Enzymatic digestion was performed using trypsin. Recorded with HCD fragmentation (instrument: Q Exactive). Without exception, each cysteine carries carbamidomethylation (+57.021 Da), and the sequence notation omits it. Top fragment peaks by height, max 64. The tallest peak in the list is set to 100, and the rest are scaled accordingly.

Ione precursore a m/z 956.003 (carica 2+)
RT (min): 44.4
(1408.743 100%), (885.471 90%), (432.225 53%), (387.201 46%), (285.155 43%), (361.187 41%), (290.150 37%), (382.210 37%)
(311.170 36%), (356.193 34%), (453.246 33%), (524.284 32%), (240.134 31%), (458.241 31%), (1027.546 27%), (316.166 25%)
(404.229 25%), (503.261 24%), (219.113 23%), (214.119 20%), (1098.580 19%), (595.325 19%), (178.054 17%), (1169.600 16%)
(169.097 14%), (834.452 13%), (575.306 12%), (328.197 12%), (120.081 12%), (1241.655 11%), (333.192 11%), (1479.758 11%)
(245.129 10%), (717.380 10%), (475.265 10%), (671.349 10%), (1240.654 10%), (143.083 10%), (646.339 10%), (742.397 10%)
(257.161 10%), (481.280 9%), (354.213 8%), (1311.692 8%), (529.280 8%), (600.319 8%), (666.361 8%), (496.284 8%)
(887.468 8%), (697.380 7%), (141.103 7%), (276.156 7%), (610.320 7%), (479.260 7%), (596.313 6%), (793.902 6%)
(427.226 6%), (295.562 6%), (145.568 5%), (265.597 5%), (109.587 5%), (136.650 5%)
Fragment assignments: y2 +EK (276.156); y5 +AVE (575.306); y6 +A (646.339); y7 +A (717.380); y9 +PA (885.471); y11 +AA (1027.546); y12 +A (1098.580); y14 +AA (1240.654); y15 +A (1311.692); y16 +P (1408.743); b2 +FA (219.113); b3 +A (290.150); b4 +A (361.187); b5 +A (432.225); b6 +A (503.261); b7 +P (600.319); b8 +A (671.349); b9 +A (742.397); a4 (333.192); a5 (404.229); a6 (475.265); internal AP-CO (141.103); internal AA (143.083); internal AP (169.097); internal AAA (214.119); internal AAP (240.134); internal AAAA (285.155); internal AAAP (311.170); internal PAAAA (382.210); internal PAAAAA (453.246); internal PAAAAV (481.280); immonium F (120.081); y14 13C (1241.655)
Peptide: FAAAAAPAAAAAAPAAAAVEEK
Confidence: confident, 99%
Alternative assignments: none
Modifications: none; Theoretical neutral mass: 1909.9898 Da; Backbone bonds with an ion: 15 of 21; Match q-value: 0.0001